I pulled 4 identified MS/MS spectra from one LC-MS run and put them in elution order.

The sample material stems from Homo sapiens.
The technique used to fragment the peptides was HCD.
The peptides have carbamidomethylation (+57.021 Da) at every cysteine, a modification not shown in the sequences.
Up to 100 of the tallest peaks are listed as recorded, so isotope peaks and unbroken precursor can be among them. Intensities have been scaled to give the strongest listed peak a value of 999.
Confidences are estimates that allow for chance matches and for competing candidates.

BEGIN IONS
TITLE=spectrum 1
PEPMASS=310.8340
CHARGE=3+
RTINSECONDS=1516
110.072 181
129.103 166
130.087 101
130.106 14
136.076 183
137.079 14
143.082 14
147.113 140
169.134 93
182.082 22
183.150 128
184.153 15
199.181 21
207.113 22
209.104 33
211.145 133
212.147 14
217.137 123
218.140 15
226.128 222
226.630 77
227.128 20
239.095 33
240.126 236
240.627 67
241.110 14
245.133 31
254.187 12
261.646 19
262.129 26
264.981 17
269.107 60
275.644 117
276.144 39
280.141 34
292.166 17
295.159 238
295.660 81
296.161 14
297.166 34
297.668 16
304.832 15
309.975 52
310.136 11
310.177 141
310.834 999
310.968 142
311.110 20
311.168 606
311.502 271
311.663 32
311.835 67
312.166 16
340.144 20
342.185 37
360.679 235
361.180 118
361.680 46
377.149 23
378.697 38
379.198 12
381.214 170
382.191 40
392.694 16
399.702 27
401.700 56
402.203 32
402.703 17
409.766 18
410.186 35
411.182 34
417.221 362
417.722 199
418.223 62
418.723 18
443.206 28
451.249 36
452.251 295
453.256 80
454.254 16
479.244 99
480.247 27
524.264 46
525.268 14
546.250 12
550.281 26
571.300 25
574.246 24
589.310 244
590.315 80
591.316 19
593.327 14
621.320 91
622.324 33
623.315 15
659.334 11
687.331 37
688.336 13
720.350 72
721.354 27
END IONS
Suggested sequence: PLMHAAYK
Match probability: 99%
Not ruled out: none
Interpreted peaks: 110.072 imm. H; 129.103 y1-H2O+; 130.087 y1-NH3+; 130.106 y1-H2O+ isotope; 136.076 imm. Y; 137.079 imm. Y isotope; 143.082 int(AA); 147.113 y1+; 183.150 a2+; 184.153 a2+ isotope; 209.104 int(HA); 211.145 b2+; 212.147 b2+ isotope; 217.137 int(LM-CO); 218.140 int(LM-CO) isotope; 240.126 b4++; 240.627 b4++ isotope; 241.110 int(MH-CO); 245.133 int(LM); 269.107 int(MH); 275.644 b5++; 276.144 b5++ isotope; 280.141 int(HAA); 292.166 y2-H2O+; 295.159 y5++; 295.660 y5++ isotope; 296.161 y5++ 2nd isotope; 304.832 parent-H2O+++; 310.834 parent+++; 311.168 parent+++ isotope; 311.502 parent+++ 2nd isotope; 311.835 parent+++ 3rd isotope; 340.144 int(MHA); 342.185 b3+; 360.679 y6++; 361.180 y6++ isotope; 361.680 y6++ 2nd isotope; 381.214 y3+; 382.191 int(LMH); 392.694 b7++; 411.182 int(MHAA); 417.221 y7++; 417.722 y7++ isotope; 418.223 y7++ 2nd isotope; 418.723 y7++ 3rd isotope; 443.206 int(HAAY); 451.249 a4+; 452.251 y4+; 453.256 y4+ isotope; 479.244 b4+; 480.247 b4+ isotope; 550.281 b5+; 589.310 y5+; 590.315 y5+ isotope; 591.316 y5+ 2nd isotope; 593.327 a6+; 621.320 b6+; 622.324 b6+ isotope; 720.350 y6+; 721.354 y6+ isotope

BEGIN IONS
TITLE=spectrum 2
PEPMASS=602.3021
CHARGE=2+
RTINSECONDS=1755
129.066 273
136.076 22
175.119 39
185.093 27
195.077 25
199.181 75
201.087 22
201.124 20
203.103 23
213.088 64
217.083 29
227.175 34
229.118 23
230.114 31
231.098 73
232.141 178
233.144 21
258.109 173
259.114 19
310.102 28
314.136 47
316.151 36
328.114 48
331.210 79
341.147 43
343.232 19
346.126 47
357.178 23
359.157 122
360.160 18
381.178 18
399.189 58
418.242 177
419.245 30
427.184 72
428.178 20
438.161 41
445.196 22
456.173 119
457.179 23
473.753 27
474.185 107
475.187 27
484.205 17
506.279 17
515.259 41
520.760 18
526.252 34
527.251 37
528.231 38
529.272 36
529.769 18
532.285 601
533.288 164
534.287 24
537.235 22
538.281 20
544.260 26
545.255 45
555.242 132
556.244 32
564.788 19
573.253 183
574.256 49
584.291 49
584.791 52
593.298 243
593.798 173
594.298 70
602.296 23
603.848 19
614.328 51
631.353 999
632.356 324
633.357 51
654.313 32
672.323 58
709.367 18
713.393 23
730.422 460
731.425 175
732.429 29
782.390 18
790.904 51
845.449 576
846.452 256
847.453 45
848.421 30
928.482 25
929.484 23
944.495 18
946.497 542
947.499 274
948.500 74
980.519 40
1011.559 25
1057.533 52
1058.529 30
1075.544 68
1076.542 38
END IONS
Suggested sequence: GAETDVVNSVGR
Match probability: 99%
Not ruled out: none
Interpreted peaks: 129.066 b2+; 175.119 y1+; 201.087 int(AE); 203.103 int(ET-CO); 213.088 int(ET-H2O); 217.083 int(TD); 230.114 a3+; 231.098 int(ET); 232.141 y2+; 233.144 y2+ isotope; 258.109 b3+; 259.114 b3+ isotope; 316.151 int(TDV); 328.114 int(ETD-H2O); 331.210 y3+; 341.147 b4-H2O+; 346.126 int(ETD); 359.157 b4+; 360.160 b4+ isotope; 418.242 y4+; 419.245 y4+ isotope; 445.196 int(ETDV); 456.173 b5-H2O+; 457.179 b5-H2O+ isotope; 473.753 y9++; 474.185 b5+; 475.187 b5+ isotope; 515.259 y5-NH3+; 529.272 y10-H2O++; 529.769 y10-H2O++ isotope; 532.285 y5+; 533.288 y5+ isotope; 534.287 y5+ 2nd isotope; 545.255 a6+; 555.242 b6-H2O+; 556.244 b6-H2O+ isotope; 564.788 y11-H2O++; 573.253 b6+; 574.256 b6+ isotope; 593.298 parent-H2O++; 593.798 parent-H2O++ isotope; 594.298 parent-H2O++ 2nd isotope; 614.328 y6-NH3+; 631.353 y6+; 632.356 y6+ isotope; 633.357 y6+ 2nd isotope; 654.313 b7-H2O+; 672.323 b7+; 713.393 y7-NH3+; 730.422 y7+; 731.425 y7+ isotope; 732.429 y7+ 2nd isotope; 845.449 y8+; 846.452 y8+ isotope; 847.453 y8+ 2nd isotope; 928.482 y9-H2O+; 929.484 y9-H2O+ isotope; 946.497 y9+; 947.499 y9+ isotope; 948.500 y9+ 2nd isotope; 1057.533 y10-H2O+; 1058.529 y10-H2O+ isotope; 1075.544 y10+; 1076.542 y10+ isotope

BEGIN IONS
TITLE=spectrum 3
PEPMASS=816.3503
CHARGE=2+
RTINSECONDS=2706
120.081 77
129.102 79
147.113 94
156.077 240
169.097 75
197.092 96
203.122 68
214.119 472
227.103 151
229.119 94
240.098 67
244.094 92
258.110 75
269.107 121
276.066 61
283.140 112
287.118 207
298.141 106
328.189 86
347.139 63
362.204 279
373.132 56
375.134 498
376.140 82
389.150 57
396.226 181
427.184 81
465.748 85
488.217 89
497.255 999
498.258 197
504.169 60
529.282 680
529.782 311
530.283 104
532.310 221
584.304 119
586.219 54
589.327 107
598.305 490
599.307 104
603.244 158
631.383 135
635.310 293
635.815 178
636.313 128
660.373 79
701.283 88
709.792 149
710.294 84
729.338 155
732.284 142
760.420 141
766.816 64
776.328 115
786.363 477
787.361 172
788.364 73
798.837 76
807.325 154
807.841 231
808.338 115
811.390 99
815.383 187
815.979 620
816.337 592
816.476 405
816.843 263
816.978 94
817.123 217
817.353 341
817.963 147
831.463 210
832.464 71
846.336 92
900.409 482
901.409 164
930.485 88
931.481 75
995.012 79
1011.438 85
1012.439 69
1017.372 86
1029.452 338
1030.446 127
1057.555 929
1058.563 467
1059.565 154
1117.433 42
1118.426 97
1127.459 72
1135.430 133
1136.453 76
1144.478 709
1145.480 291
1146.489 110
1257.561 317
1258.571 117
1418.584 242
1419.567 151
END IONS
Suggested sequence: VN[Deamidated]CLDENGMTPLMH
Match probability: 99%
Not ruled out: none
Interpreted peaks: 156.077 y1+; 197.092 b2-H2O+; 229.119 int(LD); 244.094 int(EN); 269.107 y2-H2O+; 276.066 int(N[Deamidated]C); 287.118 y2+; 347.139 a3+; 375.134 b3+; 376.140 b3+ isotope; 389.150 int(N[Deamidated]CL); 488.217 b4+; 497.255 y4+; 498.258 y4+ isotope; 586.219 b5-NH3+; 598.305 y5+; 599.307 y5+ isotope; 603.244 b5+; 729.338 y6+; 732.284 b6+; 766.816 y13++; 786.363 y7+; 787.361 y7+ isotope; 788.364 y7+ 2nd isotope; 807.841 parent-NH3++; 808.338 parent-NH3++ isotope; 846.336 b7+; 900.409 y8+; 901.409 y8+ isotope; 1011.438 y9-H2O+; 1012.439 y9-H2O+ isotope; 1017.372 b9-NH3+; 1029.452 y9+; 1030.446 y9+ isotope; 1117.433 b10-H2O+; 1118.426 b10-NH3+; 1127.459 y10-NH3+; 1135.430 b10+; 1144.478 y10+; 1145.480 y10+ isotope; 1146.489 y10+ 2nd isotope; 1257.561 y11+; 1258.571 y11+ isotope

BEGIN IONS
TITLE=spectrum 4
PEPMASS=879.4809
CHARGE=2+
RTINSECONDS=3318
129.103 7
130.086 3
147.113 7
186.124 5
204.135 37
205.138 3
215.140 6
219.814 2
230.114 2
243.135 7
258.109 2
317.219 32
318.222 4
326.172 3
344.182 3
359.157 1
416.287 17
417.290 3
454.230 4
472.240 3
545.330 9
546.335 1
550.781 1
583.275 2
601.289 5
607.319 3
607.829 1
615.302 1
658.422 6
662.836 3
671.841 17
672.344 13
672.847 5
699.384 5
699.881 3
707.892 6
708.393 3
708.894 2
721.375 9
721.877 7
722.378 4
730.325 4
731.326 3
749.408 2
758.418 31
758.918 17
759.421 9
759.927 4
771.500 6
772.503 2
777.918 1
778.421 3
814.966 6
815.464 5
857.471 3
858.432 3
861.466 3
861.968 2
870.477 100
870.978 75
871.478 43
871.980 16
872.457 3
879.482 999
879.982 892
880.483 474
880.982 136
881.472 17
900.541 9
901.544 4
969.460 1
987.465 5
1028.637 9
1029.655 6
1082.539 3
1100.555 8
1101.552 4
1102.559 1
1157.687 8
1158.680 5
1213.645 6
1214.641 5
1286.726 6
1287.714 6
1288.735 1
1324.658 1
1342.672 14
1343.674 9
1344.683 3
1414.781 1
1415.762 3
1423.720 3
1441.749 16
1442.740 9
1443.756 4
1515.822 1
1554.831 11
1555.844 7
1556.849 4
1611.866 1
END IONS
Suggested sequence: ELTQEEKELLEVIGK
Match probability: 99%
Not ruled out: none
Interpreted peaks: 129.103 y1-H2O+; 130.086 y1-NH3+; 147.113 y1+; 186.124 y2-H2O+; 204.135 y2+; 205.138 y2+ isotope; 215.140 a2+; 230.114 int(TQ); 243.135 b2+; 258.109 int(QE); 317.219 y3+; 318.222 y3+ isotope; 326.172 b3-H2O+; 344.182 b3+; 359.157 int(TQE); 416.287 y4+; 417.290 y4+ isotope; 454.230 b4-H2O+; 472.240 b4+; 545.330 y5+; 546.335 y5+ isotope; 550.781 b9++; 583.275 b5-H2O+; 601.289 b5+; 607.319 b10++; 658.422 y6+; 662.836 b11-H2O++; 671.841 b11++; 672.344 b11++ isotope; 672.847 b11++ 2nd isotope; 699.384 y12-NH3++; 699.881 y12-NH3++ isotope; 707.892 y12++; 708.393 y12++ isotope; 708.894 y12++ 2nd isotope; 721.375 b12++; 721.877 b12++ isotope; 722.378 b12++ 2nd isotope; 730.325 b6+; 731.326 b6+ isotope; 749.408 y13-H2O++; 758.418 y13++; 758.918 y13++ isotope; 759.421 y13++ 2nd isotope; 759.927 y13++ 3rd isotope; 771.500 y7+; 772.503 y7+ isotope; 777.918 b13++; 814.966 y14++; 815.464 y14++ isotope; 858.432 b7+; 870.477 parent-H2O++; 870.978 parent-H2O++ isotope; 871.478 parent-H2O++ 2nd isotope; 871.980 parent-H2O++ 3rd isotope; 879.482 parent++; 879.982 parent++ isotope; 880.483 parent++ 2nd isotope; 880.982 parent++ 3rd isotope; 900.541 y8+; 901.544 y8+ isotope; 969.460 b8-H2O+; 987.465 b8+; 1028.637 y9+; 1082.539 b9-H2O+; 1100.555 b9+; 1101.552 b9+ isotope; 1102.559 b9+ 2nd isotope; 1157.687 y10+; 1158.680 y10+ isotope; 1213.645 b10+; 1214.641 b10+ isotope; 1286.726 y11+; 1324.658 b11-H2O+; 1342.672 b11+; 1343.674 b11+ isotope; 1344.683 b11+ 2nd isotope; 1414.781 y12+; 1423.720 b12-H2O+; 1441.749 b12+; 1442.740 b12+ isotope; 1443.756 b12+ 2nd isotope; 1515.822 y13+; 1554.831 b13+; 1555.844 b13+ isotope; 1556.849 b13+ 2nd isotope; 1611.866 b14+